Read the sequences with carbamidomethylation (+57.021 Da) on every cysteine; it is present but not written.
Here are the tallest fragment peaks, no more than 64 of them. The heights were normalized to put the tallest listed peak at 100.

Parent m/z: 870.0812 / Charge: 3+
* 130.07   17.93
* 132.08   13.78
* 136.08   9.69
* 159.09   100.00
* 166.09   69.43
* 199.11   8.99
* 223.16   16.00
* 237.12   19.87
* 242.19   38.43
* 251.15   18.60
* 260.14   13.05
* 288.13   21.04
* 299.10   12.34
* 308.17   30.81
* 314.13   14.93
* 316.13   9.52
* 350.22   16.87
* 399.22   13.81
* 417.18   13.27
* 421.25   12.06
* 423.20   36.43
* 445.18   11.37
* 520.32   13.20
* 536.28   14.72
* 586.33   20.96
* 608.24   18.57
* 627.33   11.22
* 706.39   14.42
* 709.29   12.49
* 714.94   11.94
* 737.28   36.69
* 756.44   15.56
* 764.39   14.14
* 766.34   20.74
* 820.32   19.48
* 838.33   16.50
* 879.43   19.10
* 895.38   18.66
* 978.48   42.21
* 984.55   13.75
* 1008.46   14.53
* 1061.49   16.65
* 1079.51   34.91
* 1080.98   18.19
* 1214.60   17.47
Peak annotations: 166.09 [y1]; 237.12 [y2]; 586.33 [y5]; 350.22 [y6^2+]; 756.44 [y7]; 984.55 [y9]; 1214.60 [y11]; 242.19 [b2]; 978.48 [b8]; 1079.51 [b9]; 1061.49 [b9-H2O]; 223.16 [internal-IH-CO]; 251.15 [internal-IH]; 260.14 [internal-TW-CO]; 288.13 [internal-TW]; 308.17 [internal-GIH]; 314.13 [internal-PES]; 316.13 [internal-WE]; 399.22 [internal-LDGI]; 417.18 [internal-ETW]; 421.25 [internal-GIHI]; 423.20 [internal-DGIH]; 445.18 [internal-PESM]; 608.24 [internal-PESMY]; 737.28 [internal-PESMYE]; 136.08 [immonium Y]; 159.09 [immonium W]
Leading candidate: LKPESMYETWEDDLDGIHIVAF
Match probability: 90%
Other candidates: none close
Theoretical neutral mass: 2607.2203 Da
Bonds covered: 10 of 21
Protein's organism: Mus musculus
Neutral mass: 2607.222 Da
Specificity: one end was not made by the enzyme
Residues the ladder does not order: L1-K2, P3-E8, W10-E11, L14-D15, H18-V20

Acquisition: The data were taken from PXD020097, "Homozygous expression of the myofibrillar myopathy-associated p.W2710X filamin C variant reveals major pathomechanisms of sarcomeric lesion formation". Origin (species): Mus musculus. Sample details: material: soleus muscle fiber sarcoplasm, laser-microdissected; extract: tryptic digest. Digestion was done with trypsin. Instrument | Q Exactive.